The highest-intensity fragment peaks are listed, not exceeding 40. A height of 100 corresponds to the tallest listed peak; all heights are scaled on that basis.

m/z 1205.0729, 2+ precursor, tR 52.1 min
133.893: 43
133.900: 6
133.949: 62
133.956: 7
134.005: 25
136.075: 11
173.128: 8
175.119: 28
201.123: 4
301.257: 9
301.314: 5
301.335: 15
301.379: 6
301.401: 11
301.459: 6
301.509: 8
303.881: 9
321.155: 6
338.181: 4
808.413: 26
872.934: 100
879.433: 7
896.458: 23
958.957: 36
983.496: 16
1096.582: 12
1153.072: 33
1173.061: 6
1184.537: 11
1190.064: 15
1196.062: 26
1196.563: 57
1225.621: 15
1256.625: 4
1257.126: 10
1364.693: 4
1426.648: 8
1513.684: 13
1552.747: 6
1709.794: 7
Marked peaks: 175.12 (y1) | 338.18 (y2) | 896.46 (y7) | 983.50 (y8) | 1096.58 (y9) | 1225.62 (y10) | 808.41 (y13^2) | 872.93 (y14^2) | 958.96 (y16^2) | 201.12 (b2) | 1184.54 (b10) | 1426.65 (b12) | 1513.68 (b13) | 1709.79 (b15) | 321.16 (y2-NH3) | 879.43 (y7-NH3) | 1364.69 (y11-NH3) | 173.13 (a2) | 1196.06 (precursor-H2O^2) | 1196.56 (precursor-NH3^2) | 136.08 (immonium Y)
Proposed sequence: SIYEGDESFRELSPVSFQYR - 0.99
Calculated mass: 2408.1285 Da
Precursor mass error: +1.2 ppm
Bond coverage: 11 of 19

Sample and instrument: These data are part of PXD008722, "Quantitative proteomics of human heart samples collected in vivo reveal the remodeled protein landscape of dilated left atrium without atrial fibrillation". Source organism: Homo sapiens. Experimental condition: material: right atrium biopsy; clinical group: mitral valve regurgitation; fraction: 8. Enzyme: trypsin. MS instrument: Q Exactive | fragmentation: HCD.